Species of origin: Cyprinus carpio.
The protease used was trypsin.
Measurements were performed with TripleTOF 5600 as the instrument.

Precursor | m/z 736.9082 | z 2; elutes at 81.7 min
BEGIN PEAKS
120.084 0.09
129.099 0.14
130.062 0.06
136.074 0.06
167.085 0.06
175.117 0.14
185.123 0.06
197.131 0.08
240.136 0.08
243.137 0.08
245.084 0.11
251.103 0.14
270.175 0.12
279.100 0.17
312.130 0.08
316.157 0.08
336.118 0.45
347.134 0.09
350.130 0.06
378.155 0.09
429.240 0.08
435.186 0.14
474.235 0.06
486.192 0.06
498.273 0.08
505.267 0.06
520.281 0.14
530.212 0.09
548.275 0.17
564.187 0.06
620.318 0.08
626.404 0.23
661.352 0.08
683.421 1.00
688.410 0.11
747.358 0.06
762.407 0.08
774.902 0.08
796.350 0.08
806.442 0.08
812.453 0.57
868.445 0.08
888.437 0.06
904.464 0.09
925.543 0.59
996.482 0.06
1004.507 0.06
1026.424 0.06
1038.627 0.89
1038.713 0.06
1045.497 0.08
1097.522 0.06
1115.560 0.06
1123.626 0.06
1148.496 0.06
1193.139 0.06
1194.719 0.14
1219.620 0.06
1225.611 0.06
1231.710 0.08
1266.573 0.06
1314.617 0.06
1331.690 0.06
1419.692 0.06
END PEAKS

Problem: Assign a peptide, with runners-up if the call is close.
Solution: DYGVLLEGPGIALR (prob. 0.99)

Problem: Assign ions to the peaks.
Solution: 136.074 (imm Y); 175.117 (y1); 251.103 (a2); 279.100 (b2); 336.118 (b3); 435.186 (b4); 548.275 (b5); 626.404 (y6); 661.352 (b6); 683.421 (y7); 812.453 (y8); 925.543 (y9); 1038.627 (y10); 1194.719 (y12)

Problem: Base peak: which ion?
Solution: The peak at m/z 683.421 is the ion y7, which here means the last 7 residues (GPGIALR), charge 1+.

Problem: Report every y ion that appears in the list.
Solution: y1, y6, y7, y8, y9, y10 and y12.

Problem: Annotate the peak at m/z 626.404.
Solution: The signal at m/z 626.404 is annotated y6: the last 6 residues (PGIALR), charge 1+.

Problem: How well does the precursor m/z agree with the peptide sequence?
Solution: A theoretical m/z of 736.9090 puts the error at -1.1 ppm.